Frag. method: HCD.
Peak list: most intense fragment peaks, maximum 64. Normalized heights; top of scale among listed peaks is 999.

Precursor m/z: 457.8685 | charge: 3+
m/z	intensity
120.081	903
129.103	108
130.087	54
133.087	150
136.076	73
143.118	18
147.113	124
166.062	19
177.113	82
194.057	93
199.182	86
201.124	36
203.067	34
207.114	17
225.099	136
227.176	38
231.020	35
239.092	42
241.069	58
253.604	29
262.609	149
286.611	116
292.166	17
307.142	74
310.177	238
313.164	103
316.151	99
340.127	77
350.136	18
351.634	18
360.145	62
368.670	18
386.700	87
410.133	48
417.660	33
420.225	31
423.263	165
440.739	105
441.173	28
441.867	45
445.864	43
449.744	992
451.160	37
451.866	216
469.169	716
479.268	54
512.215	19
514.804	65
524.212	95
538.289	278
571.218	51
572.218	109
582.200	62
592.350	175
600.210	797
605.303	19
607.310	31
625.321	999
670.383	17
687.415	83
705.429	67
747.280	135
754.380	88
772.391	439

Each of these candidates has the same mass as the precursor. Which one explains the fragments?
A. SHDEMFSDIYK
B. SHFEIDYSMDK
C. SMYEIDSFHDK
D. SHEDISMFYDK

SHDEMFSDIYK, candidate A. b and y ions that find a matching peak: 14 for A, 2 for B, 1 for C and 3 for D.

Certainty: 99%
Ions assigned:
| m/z | ion |
|---|---|
| 147.113 | y_1 |
| 310.177 | y_2 |
| 423.263 | y_3 |
| 538.289 | y_4 |
| 625.321 | y_5 |
| 313.164 | y_5++ |
| 772.391 | y_6 |
| 386.700 | y_6++ |
| 225.099 | b_2 |
| 340.127 | b_3 |
| 469.169 | b_4 |
| 600.210 | b_5 |
| 747.280 | b_6 |
| 417.660 | b_7++ |
| 129.103 | y_1-H2O |
| 130.087 | y_1-NH3 |
| 292.166 | y_2-H2O |
| 607.310 | y_5-H2O |
| 754.380 | y_6-H2O |
| 451.160 | b_4-H2O |
| 582.200 | b_5-H2O |
| 441.173 | a_4 |
| 572.218 | a_5 |
| 451.866 | precursor-H2O+++ |
| 203.067 | int SD |
| 316.151 | int SDI |
| 350.136 | int FSD |
| 120.081 | imm(F) |
| 136.076 | imm(Y) |